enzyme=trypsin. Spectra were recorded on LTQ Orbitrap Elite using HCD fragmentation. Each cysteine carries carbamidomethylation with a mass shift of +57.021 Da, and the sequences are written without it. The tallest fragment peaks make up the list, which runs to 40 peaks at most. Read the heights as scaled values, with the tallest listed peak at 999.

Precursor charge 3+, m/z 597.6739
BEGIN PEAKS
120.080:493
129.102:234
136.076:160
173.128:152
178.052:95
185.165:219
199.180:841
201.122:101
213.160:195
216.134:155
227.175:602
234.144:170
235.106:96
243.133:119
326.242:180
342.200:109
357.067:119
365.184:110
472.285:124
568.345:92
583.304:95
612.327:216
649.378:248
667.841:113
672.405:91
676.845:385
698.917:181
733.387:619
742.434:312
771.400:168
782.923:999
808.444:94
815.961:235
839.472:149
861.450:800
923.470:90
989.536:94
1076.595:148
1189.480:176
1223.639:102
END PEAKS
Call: LLVLEFSKPTNALMSK
Match probability: 99%
Mods: none; Explained intensity: 72%; Cleavages seen: 9 of 15; Neutral mass: 1790.000 Da; Stretches of unproven order: F6-S7, P9-L13, S15-K16
Assigned peaks:
| m/z | ion |
|---|---|
| 120.08 | imm(F) |
| 129.10 | y1-H2O |
| 185.17 | int. LV-CO |
| 199.18 | a2 |
| 213.16 | int. LV |
| 216.13 | y2-H2O |
| 227.18 | b2 |
| 234.14 | y2 |
| 235.11 | int. FS |
| 243.13 | int. LE |
| 326.24 | b3 |
| 342.20 | int. VLE |
| 365.18 | y3 |
| 612.33 | y11^2+ |
| 667.84 | y12-H2O^2+ |
| 676.85 | y12^2+ |
| 733.39 | y13^2+ |
| 782.92 | y14^2+ |
| 839.47 | y15^2+ |
| 861.45 | y8 |
| 989.54 | y9 |
| 1223.64 | y11 |